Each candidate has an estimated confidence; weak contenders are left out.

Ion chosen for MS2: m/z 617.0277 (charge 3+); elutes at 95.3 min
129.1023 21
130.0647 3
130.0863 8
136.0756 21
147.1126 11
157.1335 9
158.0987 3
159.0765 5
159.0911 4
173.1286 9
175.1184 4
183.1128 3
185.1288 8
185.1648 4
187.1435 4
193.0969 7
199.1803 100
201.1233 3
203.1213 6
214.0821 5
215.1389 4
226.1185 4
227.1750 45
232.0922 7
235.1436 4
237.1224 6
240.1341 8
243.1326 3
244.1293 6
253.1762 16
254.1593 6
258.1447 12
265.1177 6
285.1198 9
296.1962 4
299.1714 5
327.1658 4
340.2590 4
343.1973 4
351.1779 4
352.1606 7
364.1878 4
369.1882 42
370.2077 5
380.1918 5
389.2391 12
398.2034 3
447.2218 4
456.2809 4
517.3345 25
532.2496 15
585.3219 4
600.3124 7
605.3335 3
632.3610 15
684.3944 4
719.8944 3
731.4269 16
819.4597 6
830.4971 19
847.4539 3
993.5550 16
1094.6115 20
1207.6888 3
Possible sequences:
1. ILLASGSITYVVDKLEK - 0.99
Molecular formula: C85H145N19O26
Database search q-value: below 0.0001
Protein: Winged helix DNA-binding domain protein (BG04_3560, A0A0B6AMW1)
Location: 66-82
Taxon: Priestia megaterium
Measured neutral mass: 1848.061 Da
Order taken from the database: S5-S7, L15-E16
Peak identities:
129.1023 → y(1)-H2O
130.0863 → y(1)-NH3
136.0756 → Y immonium
147.1126 → y(1)
157.1335 → internal-LA-CO
159.0765 → internal-AS
173.1286 → internal-SI-CO
183.1128 → internal-SI-H2O
185.1288 → internal-LA
187.1435 → internal-IT-CO
199.1803 → a(2)
201.1233 → internal-SI
214.0821 → internal-SGS-H2O
215.1389 → internal-IT
227.1750 → b(2)
232.0922 → internal-SGS
237.1224 → internal-TY-CO
243.1326 → internal-LE
244.1293 → internal-DK
258.1447 → y(2)-H2O
265.1177 → internal-TY
340.2590 → b(3)
343.1973 → internal-VDK
364.1878 → internal-TYV
389.2391 → y(3)
456.2809 → internal-VDKL
517.3345 → y(4)
632.3610 → y(5)
719.8944 → y(13)²⁺
731.4269 → y(6)
830.4971 → y(7)
993.5550 → y(8)
1094.6115 → y(9)
1207.6888 → y(10)

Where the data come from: The material is from Priestia megaterium NBRC 15308 = ATCC 14581. The sample: strain: NBRC 15308 (ATCC 14581). Proteins were digested with trypsin. Recorded on Q Exactive.